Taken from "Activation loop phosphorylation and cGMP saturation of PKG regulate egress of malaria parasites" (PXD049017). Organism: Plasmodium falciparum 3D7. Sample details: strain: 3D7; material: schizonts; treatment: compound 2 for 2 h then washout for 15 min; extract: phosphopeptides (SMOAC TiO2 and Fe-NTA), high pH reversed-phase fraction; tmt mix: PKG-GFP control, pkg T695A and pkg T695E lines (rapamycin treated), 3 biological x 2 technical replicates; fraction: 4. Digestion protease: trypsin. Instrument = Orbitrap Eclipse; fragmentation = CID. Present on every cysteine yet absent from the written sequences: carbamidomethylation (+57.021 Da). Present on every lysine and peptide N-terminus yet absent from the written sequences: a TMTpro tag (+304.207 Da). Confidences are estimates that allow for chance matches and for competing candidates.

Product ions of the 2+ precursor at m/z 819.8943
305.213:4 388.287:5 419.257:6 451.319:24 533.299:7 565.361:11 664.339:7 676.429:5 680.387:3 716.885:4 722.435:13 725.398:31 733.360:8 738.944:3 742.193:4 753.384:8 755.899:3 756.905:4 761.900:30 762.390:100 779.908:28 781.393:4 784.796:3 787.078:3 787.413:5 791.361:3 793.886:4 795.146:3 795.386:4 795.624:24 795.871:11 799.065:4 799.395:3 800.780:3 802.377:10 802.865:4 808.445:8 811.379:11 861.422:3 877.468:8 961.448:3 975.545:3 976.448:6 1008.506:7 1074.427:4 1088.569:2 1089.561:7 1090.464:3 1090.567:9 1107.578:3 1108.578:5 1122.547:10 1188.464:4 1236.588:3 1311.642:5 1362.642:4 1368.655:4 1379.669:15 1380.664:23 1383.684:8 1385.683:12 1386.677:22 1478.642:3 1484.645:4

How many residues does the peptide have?
A total of 8 residues.

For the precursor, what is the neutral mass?
Subtract 1.00728 from the m/z and multiply the result by 2: 1637.774 Da.

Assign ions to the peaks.
y1 = 451.319, y4 = 808.445, b1 = 419.257, b2 = 533.299, b3 = 664.339, b7 = 1188.464, y5-H3PO4 = 877.468, y6-H3PO4 = 1008.506, y7-H3PO4 = 1122.547, b4-H3PO4 = 733.360, b6-H3PO4 = 961.448, prec-NH3(2+) = 811.379, whole tag = 305.213

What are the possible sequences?
NNMS[+79.9663]NNEK
Assignment confidence: strong, 95%
Runners-up: NNMS[+79.9663]NENK (very weak, 5%)
Two adjacent residues could be the other way round.

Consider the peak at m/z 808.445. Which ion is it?
That peak, m/z 808.445, is y4: the last 4 residues (NNEK), charge 1+.

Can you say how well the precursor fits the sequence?
The expected m/z is 819.8938, making the error +0.7 ppm.

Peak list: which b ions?
b1, b2, b3 and b7.

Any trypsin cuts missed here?
Count: 0.